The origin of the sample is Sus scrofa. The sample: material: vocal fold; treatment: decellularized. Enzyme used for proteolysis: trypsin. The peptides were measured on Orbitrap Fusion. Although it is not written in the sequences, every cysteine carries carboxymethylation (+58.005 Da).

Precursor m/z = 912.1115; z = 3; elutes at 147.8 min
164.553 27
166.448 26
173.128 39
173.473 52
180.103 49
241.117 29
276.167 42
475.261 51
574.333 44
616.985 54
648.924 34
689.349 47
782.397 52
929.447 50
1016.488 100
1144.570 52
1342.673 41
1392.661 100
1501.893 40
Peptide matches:
* IM[Oxidation]TLVDPNGQGTVTFQSFIDFMTR	high, 90%
Elemental formula: C121H188N30O38S2 | Theoretical neutral mass: 2733.3142 Da | Intensity explained: 57% | Bond coverage: 8 of 23 | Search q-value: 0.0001 | Protein's organism: Sus scrofa | Precursor neutral mass: 2733.313 Da
Peak assignments:
mz,ion
276.167,y2
782.397,y6
929.447,y7
1016.488,y8
1392.661,y11
475.261,b4
574.333,b5
689.349,b6
1342.673,b13